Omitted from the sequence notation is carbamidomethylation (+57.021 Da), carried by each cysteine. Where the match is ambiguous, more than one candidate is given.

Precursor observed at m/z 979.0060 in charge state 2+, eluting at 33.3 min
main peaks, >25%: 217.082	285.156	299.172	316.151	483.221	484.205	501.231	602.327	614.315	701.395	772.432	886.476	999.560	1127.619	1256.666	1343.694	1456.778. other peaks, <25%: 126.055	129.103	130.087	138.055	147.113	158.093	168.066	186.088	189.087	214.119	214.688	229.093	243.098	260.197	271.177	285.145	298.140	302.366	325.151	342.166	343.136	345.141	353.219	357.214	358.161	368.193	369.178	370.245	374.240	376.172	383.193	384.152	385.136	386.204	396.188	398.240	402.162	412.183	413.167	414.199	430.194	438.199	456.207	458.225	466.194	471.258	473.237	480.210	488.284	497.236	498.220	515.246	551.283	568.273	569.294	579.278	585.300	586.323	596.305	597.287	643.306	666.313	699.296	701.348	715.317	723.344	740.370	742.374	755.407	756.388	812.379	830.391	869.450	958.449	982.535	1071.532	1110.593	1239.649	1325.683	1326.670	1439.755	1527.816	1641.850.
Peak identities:
y1-H2O	129.103
y1-NH3	130.087
y1	147.113
internal NA-CO	158.093
internal NA	186.088
a2	189.087
internal VN	214.119
b2	217.082
internal NN	229.093
y2	260.197
internal VNA	285.156
b3-H2O	298.140
internal NAL	299.172
b3	316.151
internal NNN	343.136
internal SEQ	345.141
y3-NH3	357.214
y3	374.240
internal NALS	386.204
internal VNAL	398.240
b4-H2O	412.183
b4-NH3	413.167
internal EVNA	414.199
b4	430.194
internal LSEQ	458.225
y4-NH3	471.258
a5	473.237
b5-H2O	483.221
b5-NH3	484.205
y4	488.284
b5	501.231
y5-NH3	585.300
a6	586.323
b6-H2O	596.305
b6-NH3	597.287
y5	602.327
b6	614.315
b7	701.348
y6	701.395
y7-NH3	755.407
y7	772.432
b8-H2O	812.379
b8	830.391
y8-NH3	869.450
y8	886.476
b9	958.449
y9-NH3	982.535
y9	999.560
b10	1071.532
y10-NH3	1110.593
y10	1127.619
y11	1256.666
y12-H2O	1325.683
y12-NH3	1326.670
y12	1343.694
y13-NH3	1439.755
y13	1456.778
y14	1527.816
y15	1641.850
Rank 1: SEVNALSEQINAVNNNIK, 99%
PTMs: none
Calculated monoisotopic mass: 1955.9912 Da
Error: +3.2 ppm
Explained intensity: 80%
Cleavages seen: 16 of 17
Neutral mass: 1955.997 Da
Residues the ladder does not order: S1-E2

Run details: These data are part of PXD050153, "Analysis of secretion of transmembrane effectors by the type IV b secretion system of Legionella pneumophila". Taxon: Legionella pneumophila. Enzyme: trypsin. Instrument = Q Exactive; fragmentation = HCD.